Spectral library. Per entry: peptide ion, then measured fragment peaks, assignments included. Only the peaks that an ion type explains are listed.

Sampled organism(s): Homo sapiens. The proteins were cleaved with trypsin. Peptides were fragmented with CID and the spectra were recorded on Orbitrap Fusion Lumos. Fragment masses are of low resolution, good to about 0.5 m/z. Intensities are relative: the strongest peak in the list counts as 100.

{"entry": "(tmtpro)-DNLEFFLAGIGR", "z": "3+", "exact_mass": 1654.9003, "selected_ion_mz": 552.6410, "data": [[232.30, 7, "y2"], [345.33, 10, "y3"], [367.37, 3, "y7²⁺"], [388.73, 4, "b4²⁺"], [402.36, 49, "y4"], [403.32, 4, "y4 isotope"], [440.91, 7, "y8²⁺"], [462.30, 7, "b5²⁺"], [473.45, 25, "y5"], [534.34, 1, "b2"], [535.88, 29, "b6²⁺"], [546.66, 3, "precursor-H2O³⁺"], [586.38, 9, "y6"], [592.33, 47, "b7²⁺"], [627.89, 100, "b8²⁺"], [647.44, 3, "b3"], [656.41, 25, "b9²⁺"], [712.93, 29, "b10²⁺"], [733.53, 6, "y7"], [741.38, 10, "b11²⁺"], [776.33, 7, "b4"], [880.45, 4, "y8"], [923.39, 5, "b5"], [1070.48, 2, "b6"]]}
Conf.: 99%